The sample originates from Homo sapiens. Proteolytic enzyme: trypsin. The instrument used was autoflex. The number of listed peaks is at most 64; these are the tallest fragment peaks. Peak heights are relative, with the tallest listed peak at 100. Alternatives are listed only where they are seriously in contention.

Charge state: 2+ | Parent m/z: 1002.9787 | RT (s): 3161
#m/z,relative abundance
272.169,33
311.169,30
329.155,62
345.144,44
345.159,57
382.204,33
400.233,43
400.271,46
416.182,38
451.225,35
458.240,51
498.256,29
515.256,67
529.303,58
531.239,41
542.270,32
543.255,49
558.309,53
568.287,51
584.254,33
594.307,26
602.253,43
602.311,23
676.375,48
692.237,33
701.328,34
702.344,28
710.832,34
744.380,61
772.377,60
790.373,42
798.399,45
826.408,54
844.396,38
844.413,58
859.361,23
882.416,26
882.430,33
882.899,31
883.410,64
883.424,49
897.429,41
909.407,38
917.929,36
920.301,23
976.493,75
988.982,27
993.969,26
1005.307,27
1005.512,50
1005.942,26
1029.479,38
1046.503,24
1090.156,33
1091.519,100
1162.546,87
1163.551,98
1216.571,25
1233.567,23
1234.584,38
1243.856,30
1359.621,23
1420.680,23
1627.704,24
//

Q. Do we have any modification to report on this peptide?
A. The answer is no.

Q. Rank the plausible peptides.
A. VAAWSAWAADQGDFEKPR
Certainty: very high

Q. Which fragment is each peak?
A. {"1091.519": "y9+", "1163.551": "y10+ 13C", "1162.546": "y10+", "976.493": "y8+", "515.256": "b5+", "744.380": "a7+", "772.377": "b7+", "529.303": "y4+", "568.287": "b6-H2O+", "676.375": "y5+", "400.271": "y3+", "531.239": "int(WSAW)", "1029.479": "b10+", "909.407": "y16-NH3++", "917.929": "y16++", "701.328": "y12-H2O++", "272.169": "y2+", "993.969": "prec-H2O++", "882.416": "y15++", "1216.571": "y11-NH3+", "1233.567": "y11+"}

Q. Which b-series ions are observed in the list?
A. b5, b7 and b10.